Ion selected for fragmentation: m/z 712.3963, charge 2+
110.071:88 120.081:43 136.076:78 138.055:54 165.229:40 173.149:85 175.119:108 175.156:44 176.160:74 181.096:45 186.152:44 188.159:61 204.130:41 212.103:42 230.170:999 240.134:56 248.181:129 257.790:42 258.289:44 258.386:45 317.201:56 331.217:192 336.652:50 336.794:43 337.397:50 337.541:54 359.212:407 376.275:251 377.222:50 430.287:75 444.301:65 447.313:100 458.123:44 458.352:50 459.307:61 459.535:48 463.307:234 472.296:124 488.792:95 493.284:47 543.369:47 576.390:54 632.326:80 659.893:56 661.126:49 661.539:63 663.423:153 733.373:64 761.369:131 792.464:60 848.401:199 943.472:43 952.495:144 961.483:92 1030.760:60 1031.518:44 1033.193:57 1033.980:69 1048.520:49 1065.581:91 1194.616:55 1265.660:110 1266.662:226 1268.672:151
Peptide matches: {"[+229.1629]-EIC[+57.0215]ESISK[+229.1629]": "99%"}
Formula: C55[13C]8H108N12[15N]2O20S
Monoisotopic mass: 1422.7794 Da
Explained intensity: 54%
Bonds covered: 7 of 7
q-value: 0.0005
Protein: Protein SAAL1 (Saal1, Q9D2C2)
Residues: 126-133
Organism: Mus musculus
Peak identities:
110.071 88 unassigned
120.081 43 unassigned
136.076 78 unassigned
138.055 54 unassigned
165.229 40 unassigned
173.149 85 unassigned
175.119 108 unassigned
175.156 44 unassigned
176.160 74 unassigned
181.096 45 unassigned
186.152 44 unassigned
188.159 61 unassigned
204.130 41 unassigned
212.103 42 unassigned
230.170 999 intact tag
240.134 56 unassigned
248.181 129 unassigned
257.790 42 unassigned
258.289 44 unassigned
258.386 45 unassigned
317.201 56 unassigned
331.217 192 a1
336.652 50 unassigned
336.794 43 unassigned
337.397 50 unassigned
337.541 54 unassigned
359.212 407 b1
376.275 251 y1
377.222 50 unassigned
430.287 75 unassigned
444.301 65 a2
447.313 100 unassigned
458.123 44 unassigned
458.352 50 unassigned
459.307 61 unassigned
459.535 48 unassigned
463.307 234 y2
472.296 124 b2
488.792 95 unassigned
493.284 47 unassigned
543.369 47 unassigned
576.390 54 y3
632.326 80 b3
659.893 56 unassigned
661.126 49 unassigned
661.539 63 unassigned
663.423 153 y4
733.373 64 a4
761.369 131 b4
792.464 60 y5
848.401 199 b5
943.472 43 b6-H2O
952.495 144 y6
961.483 92 b6
1030.760 60 unassigned
1031.518 44 unassigned
1033.193 57 unassigned
1033.980 69 unassigned
1048.520 49 b7
1065.581 91 y7
1194.616 55 unassigned
1265.660 110 unassigned
1266.662 226 unassigned
1268.672 151 unassigned

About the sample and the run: The analysed material came from Mus musculus. Recorded for this sample: material: primary lung fibroblasts; tmt channels: control, hypoosmotic, hyperosmotic, low temperature, high temperature (duplicates) mixed in one run. The proteins underwent trypsin digestion. Acquisition: HCD on Q Exactive.